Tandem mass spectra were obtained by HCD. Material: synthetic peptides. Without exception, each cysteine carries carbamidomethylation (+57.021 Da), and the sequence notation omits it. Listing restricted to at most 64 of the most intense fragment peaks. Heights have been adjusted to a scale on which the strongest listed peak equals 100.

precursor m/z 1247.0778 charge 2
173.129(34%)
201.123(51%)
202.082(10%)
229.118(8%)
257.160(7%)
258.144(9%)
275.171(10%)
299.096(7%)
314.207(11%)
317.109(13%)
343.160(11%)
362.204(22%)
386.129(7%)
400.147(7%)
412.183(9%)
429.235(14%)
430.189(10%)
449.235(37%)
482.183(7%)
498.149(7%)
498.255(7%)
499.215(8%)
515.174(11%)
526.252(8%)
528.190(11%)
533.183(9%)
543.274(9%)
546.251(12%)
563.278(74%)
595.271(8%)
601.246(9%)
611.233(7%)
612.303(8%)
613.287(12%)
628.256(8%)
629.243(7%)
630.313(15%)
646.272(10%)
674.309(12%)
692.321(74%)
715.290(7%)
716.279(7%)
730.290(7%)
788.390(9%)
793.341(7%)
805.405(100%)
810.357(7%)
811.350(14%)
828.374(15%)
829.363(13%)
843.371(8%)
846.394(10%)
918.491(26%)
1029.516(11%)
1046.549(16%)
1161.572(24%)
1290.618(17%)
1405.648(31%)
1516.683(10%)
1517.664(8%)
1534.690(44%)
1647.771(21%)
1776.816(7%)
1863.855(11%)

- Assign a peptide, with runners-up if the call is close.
  #1 SLIDNSSEIEDEDQILENSSQK, 99%

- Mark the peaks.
  a2 (173.129), b2 (201.123), int(NS) (202.082), int(ID) (229.118), y2-H2O (257.160), y2-NH3 (258.144), y2 (275.171), int(DNS-H2O) (299.096), b3 (314.207), int(DNS) (317.109), int(IDN) (343.160), y3 (362.204), b4 (429.235), y4 (449.235), b5-NH3 (526.252), b5 (543.274), y5-NH3 (546.251), y5 (563.278), b6-H2O (612.303), b6-NH3 (613.287), b6 (630.313), y6-H2O (674.309), y6 (692.321), y7 (805.405), b8-H2O (828.374), b8-NH3 (829.363), y8 (918.491), y9-NH3 (1029.516), y9 (1046.549), y10 (1161.572), y11 (1290.618), y12 (1405.648), y13-H2O (1516.683), y13-NH3 (1517.664), y13 (1534.690), y14 (1647.771), y15 (1776.816), y16 (1863.855)